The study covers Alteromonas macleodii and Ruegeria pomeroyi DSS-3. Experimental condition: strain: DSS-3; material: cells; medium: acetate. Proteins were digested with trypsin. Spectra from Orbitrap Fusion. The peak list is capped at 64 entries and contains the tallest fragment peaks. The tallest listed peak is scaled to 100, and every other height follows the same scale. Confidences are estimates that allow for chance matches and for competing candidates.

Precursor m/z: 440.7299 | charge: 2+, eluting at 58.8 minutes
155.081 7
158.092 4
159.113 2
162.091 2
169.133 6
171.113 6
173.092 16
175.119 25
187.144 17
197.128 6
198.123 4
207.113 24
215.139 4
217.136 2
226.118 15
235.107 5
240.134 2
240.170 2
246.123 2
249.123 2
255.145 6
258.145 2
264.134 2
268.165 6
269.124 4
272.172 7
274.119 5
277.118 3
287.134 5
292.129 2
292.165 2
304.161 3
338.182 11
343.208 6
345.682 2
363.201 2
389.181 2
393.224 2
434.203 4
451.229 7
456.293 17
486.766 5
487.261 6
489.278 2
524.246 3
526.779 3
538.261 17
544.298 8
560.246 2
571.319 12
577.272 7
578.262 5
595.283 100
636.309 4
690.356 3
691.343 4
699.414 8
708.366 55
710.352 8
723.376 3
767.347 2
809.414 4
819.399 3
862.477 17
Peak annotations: 175.119 y1, 304.161 y2, 451.229 y3, 538.261 y4, 595.283 y5, 708.366 y6, 809.414 y7, 173.092 b2, 158.092 y1-NH3, 287.134 y2-NH3, 434.203 y3-NH3, 577.272 y5-H2O, 578.262 y5-NH3, 690.356 y6-H2O, 691.343 y6-NH3, 345.682 y6-H2O++, 155.081 b2-H2O, 268.165 b3-H2O, 171.113 internal LG, 187.144 internal TL-CO, 197.128 internal TL-H2O, 215.139 internal TL, 240.134 internal LGS-H2O, 249.123 internal FE-CO, 258.145 internal LGS, 274.119 internal GSF-H2O, 277.118 internal FE, 292.129 internal GSF
Candidate peptides:
1. ATLGSFER - 99%
Formula: C38H61N11O13 | Error: +0.2 ppm | Explained intensity: 61% | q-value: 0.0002 | Neutral mass: 879.445 Da | Stretches of unproven order: none
Likely interfering peptide: YAPQYKDLAPR [z=3] - 235.107 b2, 272.172 y2, 343.208 y3, 456.293 y4, 571.319 y5, 699.414 y6, 862.477 y7